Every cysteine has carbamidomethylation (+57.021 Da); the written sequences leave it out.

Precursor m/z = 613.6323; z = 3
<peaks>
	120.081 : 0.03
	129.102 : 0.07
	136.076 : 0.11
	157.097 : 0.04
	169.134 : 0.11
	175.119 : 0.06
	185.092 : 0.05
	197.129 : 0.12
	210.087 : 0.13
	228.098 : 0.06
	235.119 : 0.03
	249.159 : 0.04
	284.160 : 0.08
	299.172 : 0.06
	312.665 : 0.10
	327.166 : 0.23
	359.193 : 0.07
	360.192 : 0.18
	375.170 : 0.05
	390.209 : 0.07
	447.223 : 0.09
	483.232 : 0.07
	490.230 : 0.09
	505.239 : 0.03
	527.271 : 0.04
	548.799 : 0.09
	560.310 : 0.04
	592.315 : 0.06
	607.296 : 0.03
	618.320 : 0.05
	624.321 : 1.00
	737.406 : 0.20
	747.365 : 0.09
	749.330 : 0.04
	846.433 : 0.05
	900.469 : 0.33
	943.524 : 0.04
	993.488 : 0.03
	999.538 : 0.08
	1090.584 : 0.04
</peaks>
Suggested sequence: DGRPHEGPFVEIENSR - fairly high, 90%
Modifications: none
Theoretical neutral mass: 1837.8707 Da
Backbone bonds with an ion: 6 of 15
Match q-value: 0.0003
Protein match: GCR1-dependent translation factor 1 (GDT1, A0ABP0B8A7)
Position in protein: 129-144
Observed mass: 1837.875 Da
Residues the ladder does not order: D1-G7, P8-F9, E13-S15
Peak identities:
<peaks>
	120.081 : 0.03 immonium F
	129.102 : 0.07 none
	136.076 : 0.11 none
	157.097 : 0.04 none
	169.134 : 0.11 none
	175.119 : 0.06 y1
	185.092 : 0.05 none
	197.129 : 0.12 none
	210.087 : 0.13 none
	228.098 : 0.06 none
	235.119 : 0.03 none
	249.159 : 0.04 none
	284.160 : 0.08 none
	299.172 : 0.06 none
	312.665 : 0.10 none
	327.166 : 0.23 none
	359.193 : 0.07 none
	360.192 : 0.18 none
	375.170 : 0.05 b7^2+
	390.209 : 0.07 none
	447.223 : 0.09 none
	483.232 : 0.07 none
	490.230 : 0.09 none
	505.239 : 0.03 y4
	527.271 : 0.04 none
	548.799 : 0.09 none
	560.310 : 0.04 none
	592.315 : 0.06 none
	607.296 : 0.03 none
	618.320 : 0.05 y5
	624.321 : 1.00 none
	737.406 : 0.20 none
	747.365 : 0.09 y6
	749.330 : 0.04 b7
	846.433 : 0.05 y7
	900.469 : 0.33 none
	943.524 : 0.04 none
	993.488 : 0.03 none
	999.538 : 0.08 none
	1090.584 : 0.04 none
</peaks>

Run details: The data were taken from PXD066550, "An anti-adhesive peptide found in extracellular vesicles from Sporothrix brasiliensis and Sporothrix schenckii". Sample source (organism): Sporothrix sp. The sample was digested using trypsin. Instrument used: Orbitrap Exploris 480. Fragmentation used: HCD.